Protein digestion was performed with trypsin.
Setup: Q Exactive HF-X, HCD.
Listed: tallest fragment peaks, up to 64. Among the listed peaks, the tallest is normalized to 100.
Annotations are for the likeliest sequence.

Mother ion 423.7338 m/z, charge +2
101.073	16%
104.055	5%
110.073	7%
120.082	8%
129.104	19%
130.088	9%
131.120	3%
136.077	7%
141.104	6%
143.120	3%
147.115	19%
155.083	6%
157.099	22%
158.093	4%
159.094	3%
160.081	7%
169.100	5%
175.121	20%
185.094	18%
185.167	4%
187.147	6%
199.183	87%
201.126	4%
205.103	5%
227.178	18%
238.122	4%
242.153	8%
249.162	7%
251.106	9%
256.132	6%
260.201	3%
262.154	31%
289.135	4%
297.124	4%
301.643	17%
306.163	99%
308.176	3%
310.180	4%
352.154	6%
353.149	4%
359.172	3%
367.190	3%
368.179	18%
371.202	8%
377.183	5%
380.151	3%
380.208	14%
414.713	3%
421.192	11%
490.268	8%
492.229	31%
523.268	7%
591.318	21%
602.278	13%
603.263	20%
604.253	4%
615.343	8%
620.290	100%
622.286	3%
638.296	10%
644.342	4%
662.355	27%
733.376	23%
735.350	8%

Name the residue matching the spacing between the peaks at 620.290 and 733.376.
Here the gap is 113.086, a match for leucine or isoleucine (L/I) with its residue mass of 113.084.

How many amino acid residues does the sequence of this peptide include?
It has 7 residues.

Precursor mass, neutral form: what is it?
845.453 Da, where the mass equals 2 times (m/z − 1.00728).

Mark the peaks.
- y1, 175.121
- y2, 306.163
- y3, 421.192
- y4, 492.229
- y5, 620.290
- y6, 733.376
- y6²⁺, 367.190
- b2, 227.178
- y1-NH3, 158.093
- y2-NH3, 289.135
- y5-H2O, 602.278
- y5-NH3, 603.263
- y5-H2O²⁺, 301.643
- a2, 199.183
- internal LQ, 242.153
- immonium Q, 101.073
- immonium M, 104.055

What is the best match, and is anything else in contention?
LLQADMR
Reliability: 0.99

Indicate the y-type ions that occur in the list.
y1, y2, y3, y4, y5 and y6.

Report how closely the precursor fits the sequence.
m/z calculated: 423.7287. Resulting error: +11.9 ppm.

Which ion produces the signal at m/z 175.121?
The ion y1 accounts for m/z 175.121: the last residue (R), charge 1+.